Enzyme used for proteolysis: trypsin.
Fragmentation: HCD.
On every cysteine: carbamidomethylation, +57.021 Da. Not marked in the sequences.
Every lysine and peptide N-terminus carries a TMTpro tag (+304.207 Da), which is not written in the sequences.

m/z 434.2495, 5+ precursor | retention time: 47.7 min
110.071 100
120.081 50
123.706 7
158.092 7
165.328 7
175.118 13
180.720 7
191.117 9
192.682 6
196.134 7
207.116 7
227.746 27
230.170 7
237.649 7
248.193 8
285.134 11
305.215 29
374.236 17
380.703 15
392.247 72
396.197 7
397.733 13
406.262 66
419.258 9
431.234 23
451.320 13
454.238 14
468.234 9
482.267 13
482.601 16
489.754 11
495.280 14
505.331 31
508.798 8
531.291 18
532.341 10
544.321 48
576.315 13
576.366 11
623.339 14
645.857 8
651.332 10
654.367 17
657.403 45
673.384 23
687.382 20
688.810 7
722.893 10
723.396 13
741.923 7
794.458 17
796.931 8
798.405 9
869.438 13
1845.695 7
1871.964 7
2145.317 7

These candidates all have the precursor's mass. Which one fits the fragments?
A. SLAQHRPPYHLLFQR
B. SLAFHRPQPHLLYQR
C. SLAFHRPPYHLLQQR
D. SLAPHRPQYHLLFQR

C, namely SLAFHRPPYHLLQQR.

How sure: firm, 99%
What each peak is: 110.071 = imm H | 392.247 = b1 | 120.081 = imm F | 544.321 = y4 | 657.403 = y5 | 505.331 = b2 | 305.215 = cleaved tag | 431.234 = y3 | 687.382 = b9²⁺ | 531.291 = y12³⁺ | 654.367 = y10²⁺ | 794.458 = y6 | 482.601 = y11³⁺ M+1 | 576.315 = y9²⁺ | 482.267 = y11³⁺ | 723.396 = y11²⁺ M+1 | 175.118 = y1 | 397.733 = y6²⁺ | 285.134 = FH internal | 576.366 = b3 | 722.893 = y11²⁺ | 508.798 = b6²⁺ | 645.857 = y10-NH3²⁺ | 158.092 = y1-NH3